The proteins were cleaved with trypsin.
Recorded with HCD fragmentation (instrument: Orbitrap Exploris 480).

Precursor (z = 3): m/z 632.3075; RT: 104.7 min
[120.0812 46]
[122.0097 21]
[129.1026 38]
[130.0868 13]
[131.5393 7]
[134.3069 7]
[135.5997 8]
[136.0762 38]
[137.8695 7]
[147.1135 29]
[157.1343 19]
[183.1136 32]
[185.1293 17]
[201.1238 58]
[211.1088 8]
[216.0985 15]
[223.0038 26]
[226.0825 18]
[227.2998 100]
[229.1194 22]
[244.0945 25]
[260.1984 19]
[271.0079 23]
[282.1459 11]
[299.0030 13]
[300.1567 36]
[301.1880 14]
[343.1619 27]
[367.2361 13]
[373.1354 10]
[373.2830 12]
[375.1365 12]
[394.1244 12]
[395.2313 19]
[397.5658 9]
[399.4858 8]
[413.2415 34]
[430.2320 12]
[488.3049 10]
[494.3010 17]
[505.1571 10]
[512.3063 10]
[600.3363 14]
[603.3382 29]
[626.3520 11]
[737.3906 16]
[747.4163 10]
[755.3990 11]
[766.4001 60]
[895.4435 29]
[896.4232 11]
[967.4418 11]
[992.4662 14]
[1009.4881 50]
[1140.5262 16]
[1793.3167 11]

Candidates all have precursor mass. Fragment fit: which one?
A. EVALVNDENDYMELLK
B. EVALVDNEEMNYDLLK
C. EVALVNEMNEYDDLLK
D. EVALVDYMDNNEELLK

Option C.

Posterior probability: 0.99
Fragment ions: 129.1026 is y1-H2O; 130.0868 is y1-NH3; 136.0762 is Imm-Y; 147.1135 is y1; 157.1343 is internal-AL-CO; 185.1293 is internal-AL; 201.1238 is a2; 211.1088 is b2-H2O; 216.0985 is internal-NE-CO; 226.0825 is internal-NE-H2O; 229.1194 is b2; 244.0945 is internal-NE; 260.1984 is y2; 282.1459 is b3-H2O; 300.1567 is b3; 343.1619 is internal-VNE; 373.2830 is y3; 375.1365 is internal-NEM; 394.1244 is internal-YDD; 395.2313 is b4-H2O; 413.2415 is b4; 488.3049 is y4; 494.3010 is b5-H2O; 512.3063 is b5; 603.3382 is y5; 626.3520 is b6; 737.3906 is b7-H2O; 755.3990 is b7; 766.4001 is y6; 895.4435 is y7; 992.4662 is y8-NH3; 1009.4881 is y8; 1140.5262 is y9